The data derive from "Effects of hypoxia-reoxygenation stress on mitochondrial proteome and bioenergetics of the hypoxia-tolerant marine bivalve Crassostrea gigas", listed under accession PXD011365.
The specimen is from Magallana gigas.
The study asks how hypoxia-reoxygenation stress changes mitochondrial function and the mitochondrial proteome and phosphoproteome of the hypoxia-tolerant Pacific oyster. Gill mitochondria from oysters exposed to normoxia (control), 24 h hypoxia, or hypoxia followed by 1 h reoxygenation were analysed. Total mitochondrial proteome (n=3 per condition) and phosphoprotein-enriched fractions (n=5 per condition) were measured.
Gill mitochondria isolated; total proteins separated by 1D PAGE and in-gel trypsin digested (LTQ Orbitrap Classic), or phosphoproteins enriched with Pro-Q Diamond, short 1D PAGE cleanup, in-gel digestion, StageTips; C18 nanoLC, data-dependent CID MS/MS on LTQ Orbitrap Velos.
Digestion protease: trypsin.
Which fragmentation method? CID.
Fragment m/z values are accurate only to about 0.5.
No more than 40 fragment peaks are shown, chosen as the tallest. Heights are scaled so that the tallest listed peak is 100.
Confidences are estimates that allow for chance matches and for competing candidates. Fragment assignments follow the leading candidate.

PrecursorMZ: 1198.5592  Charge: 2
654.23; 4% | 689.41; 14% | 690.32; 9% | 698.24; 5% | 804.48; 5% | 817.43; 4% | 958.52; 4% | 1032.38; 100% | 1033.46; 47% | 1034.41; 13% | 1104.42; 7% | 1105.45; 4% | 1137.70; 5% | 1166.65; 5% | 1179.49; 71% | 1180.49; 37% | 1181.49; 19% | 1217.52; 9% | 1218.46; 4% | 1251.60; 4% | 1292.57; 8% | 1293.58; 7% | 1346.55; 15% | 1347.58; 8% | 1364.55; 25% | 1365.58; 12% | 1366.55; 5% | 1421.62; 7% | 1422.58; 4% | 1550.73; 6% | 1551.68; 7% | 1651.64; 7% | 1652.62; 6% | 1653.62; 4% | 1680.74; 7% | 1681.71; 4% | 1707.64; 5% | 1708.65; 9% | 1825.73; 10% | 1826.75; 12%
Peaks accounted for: 689.41 = y7 | 804.48 = y8 | 1032.38 = y10 | 1179.49 = y11 | 1292.57 = y12 | 1421.62 = y13 | 1550.73 = y14 | 1651.64 = y15 | 1825.73 = y16 | 1104.42 = b10 | 1217.52 = b11 | 1364.55 = b12 | 1707.64 = b15 | 817.43 = y15-H2O 2+ | 1346.55 = b12-H2O | 1033.46 = y10 13C | 1105.45 = b10 13C | 1180.49 = y11 13C | 1218.46 = b11 13C | 1293.58 = y12 13C | 1347.58 = b12-H2O 13C | 1365.58 = b12 13C | 1422.58 = y13 13C | 1551.68 = y14 13C | 1652.62 = y15 13C | 1826.75 = y16 13C
Sequences that fit: {"LGSEALC[Propionamide]TEEIFPMDGAGTDLR": "35%"}
Observed mass: 2395.104 Da